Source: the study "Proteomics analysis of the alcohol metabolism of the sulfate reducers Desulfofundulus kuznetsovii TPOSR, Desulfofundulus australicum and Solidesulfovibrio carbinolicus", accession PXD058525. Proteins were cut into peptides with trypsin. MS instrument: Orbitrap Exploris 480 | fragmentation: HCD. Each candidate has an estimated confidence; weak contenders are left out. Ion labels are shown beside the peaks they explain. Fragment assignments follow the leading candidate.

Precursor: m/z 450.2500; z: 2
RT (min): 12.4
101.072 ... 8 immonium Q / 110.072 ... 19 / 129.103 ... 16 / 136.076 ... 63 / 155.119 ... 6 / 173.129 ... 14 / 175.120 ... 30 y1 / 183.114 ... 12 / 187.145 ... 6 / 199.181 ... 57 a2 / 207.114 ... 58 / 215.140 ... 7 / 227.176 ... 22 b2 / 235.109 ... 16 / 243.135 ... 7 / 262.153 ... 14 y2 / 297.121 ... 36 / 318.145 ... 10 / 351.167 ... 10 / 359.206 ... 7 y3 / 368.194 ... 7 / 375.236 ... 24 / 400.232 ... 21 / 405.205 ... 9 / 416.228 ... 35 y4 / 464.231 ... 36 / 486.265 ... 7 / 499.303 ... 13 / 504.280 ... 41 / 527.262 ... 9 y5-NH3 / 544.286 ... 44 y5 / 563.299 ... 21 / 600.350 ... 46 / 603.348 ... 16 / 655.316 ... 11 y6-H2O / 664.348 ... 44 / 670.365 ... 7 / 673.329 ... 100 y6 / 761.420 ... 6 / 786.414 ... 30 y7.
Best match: LLEQGPSR
Estimated probability: 90%
Modifications: none
Share of listed intensity explained: 39%
Stretches of unproven order: none